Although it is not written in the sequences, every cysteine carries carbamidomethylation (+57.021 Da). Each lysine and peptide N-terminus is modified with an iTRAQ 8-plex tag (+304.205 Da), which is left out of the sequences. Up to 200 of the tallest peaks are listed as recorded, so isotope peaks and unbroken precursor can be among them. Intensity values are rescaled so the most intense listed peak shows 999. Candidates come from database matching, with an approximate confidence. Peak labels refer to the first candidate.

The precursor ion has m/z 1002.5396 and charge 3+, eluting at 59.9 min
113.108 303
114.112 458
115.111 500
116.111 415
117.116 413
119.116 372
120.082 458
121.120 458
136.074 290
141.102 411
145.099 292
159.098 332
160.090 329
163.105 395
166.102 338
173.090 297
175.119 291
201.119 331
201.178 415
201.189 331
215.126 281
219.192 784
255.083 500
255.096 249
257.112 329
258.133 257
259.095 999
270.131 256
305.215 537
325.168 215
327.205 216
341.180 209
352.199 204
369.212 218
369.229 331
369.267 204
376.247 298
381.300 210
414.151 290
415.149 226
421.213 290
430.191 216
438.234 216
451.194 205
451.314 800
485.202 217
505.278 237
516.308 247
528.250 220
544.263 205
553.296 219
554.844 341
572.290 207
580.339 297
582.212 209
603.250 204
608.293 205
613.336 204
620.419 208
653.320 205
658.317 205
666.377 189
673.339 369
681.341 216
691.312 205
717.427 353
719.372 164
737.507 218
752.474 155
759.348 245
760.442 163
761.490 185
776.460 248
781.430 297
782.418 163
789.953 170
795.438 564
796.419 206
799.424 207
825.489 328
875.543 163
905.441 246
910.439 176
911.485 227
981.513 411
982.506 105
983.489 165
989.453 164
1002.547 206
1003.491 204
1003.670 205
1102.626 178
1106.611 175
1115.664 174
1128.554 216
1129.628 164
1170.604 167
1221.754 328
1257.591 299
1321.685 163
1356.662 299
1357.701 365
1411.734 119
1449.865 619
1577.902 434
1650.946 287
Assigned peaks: 175.119 (y1 +R); 369.229 (y3 +PP); 666.377 (y6 +SPL); 795.438 (y7 +E); 910.439 (y8 +D); 981.513 (y9 +A); 1128.554 (y10 +F); 1257.591 (y11 +E); 1356.662 (y12 +V); 737.507 (b1 +K); 369.267 (b1 2+); 554.844 (b4 2+ +IEE); 1221.754 (b5 +L); 1449.865 (b7 +LD); 789.953 (b8 2+ +E); 825.489 (b9 2+ +A); 1170.604 (b15 2+); 352.199 (y3-NH3); 781.430 (b8-NH3 2+); 113.108 (tag reporter); 114.112 (tag reporter); 115.111 (tag reporter); 116.111 (tag reporter); 117.116 (tag reporter); 119.116 (tag reporter); 121.120 (tag reporter)
Likeliest peptide: KIEELLDEAVEFADESPLPPR
Conf.: 99%
Lower-ranked matches: none
Formula: C121[13C]14H217N31[15N]2O43; Error: -8.3 ppm; Cleavages seen: 14 of 20; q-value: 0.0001; Protein: Pyruvate dehydrogenase E1 component subunit alpha (Ahy_B02g057704, A0A445ACP5); Observed mass: 3004.597 Da; Residues the ladder does not order: I2-E4, L6-D7, S16-L18

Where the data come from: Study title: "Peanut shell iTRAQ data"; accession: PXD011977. Organism(s): Arachis hypogaea. The sample: run type: fraction series; material: shell; extract: high-pH reversed-phase peptide fraction; itraq channels: mixed treatment conditions. Proteins were proteolysed with trypsin. Run on TripleTOF 5600.